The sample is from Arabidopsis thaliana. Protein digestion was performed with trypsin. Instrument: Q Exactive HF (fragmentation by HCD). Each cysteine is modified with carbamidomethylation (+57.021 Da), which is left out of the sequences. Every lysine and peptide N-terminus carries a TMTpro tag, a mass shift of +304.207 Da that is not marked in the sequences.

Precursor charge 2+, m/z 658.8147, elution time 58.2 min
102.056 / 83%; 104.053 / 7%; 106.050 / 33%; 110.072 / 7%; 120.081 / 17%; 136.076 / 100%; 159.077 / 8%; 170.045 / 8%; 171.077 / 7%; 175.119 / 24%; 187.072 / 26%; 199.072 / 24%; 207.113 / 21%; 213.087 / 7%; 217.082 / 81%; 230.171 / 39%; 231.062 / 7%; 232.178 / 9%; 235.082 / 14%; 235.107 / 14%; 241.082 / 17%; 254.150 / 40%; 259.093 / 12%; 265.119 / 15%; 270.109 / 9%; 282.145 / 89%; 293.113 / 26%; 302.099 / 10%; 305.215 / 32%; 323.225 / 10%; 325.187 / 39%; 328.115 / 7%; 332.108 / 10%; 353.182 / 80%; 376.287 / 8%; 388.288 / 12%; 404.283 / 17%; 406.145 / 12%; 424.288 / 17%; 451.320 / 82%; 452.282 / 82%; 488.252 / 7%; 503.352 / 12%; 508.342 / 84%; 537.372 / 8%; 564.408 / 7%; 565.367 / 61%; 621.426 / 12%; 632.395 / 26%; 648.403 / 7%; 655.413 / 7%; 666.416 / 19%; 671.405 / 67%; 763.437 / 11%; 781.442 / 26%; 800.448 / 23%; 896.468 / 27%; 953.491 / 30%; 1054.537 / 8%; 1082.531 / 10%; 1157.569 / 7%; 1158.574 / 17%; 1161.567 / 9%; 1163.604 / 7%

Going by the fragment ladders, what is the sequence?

Converting the precursor at m/z 658.8147 (2+) to neutral mass gives 1315.615 Da.

b series | from N-terminus | start H+ (1.007):
b1 452.282: +451.275 = F with the terminal +304.21
b2 565.367: +113.085 = L/I
b3 666.416: +101.049 = T
b4 781.442: +115.026 = D
b5 896.468: +115.026 = D
b6 953.491: +57.023 = G
b7 1082.531: +129.040 = E
What is left from the last b ion to MH+ less water: 216.08 = possibly D + T, or E + S

These steps get as far as FLTDDGE[216.08], leaving the gaps open. Read L as L or I.

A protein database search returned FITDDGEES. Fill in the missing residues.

216.08 Da is ES, whose residues add up to 216.075.
Calculated mass 1315.610 Da; observed 1315.615 Da.

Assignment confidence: high
Fragment assignments: 106.050 -> y1 | 452.282 -> b1 | 565.367 -> b2 | 666.416 -> b3 | 781.442 -> b4 | 896.468 -> b5 | 953.491 -> b6 | 1082.531 -> b7 | 217.082 -> y2-H2O | 648.403 -> b3-H2O | 763.437 -> b4-H2O | 424.288 -> a1 | 537.372 -> a2 | 1054.537 -> a7 | 302.099 -> int DGE | 332.108 -> int TDD | 102.056 -> E immonium | 120.081 -> F immonium | 305.215 -> tag ion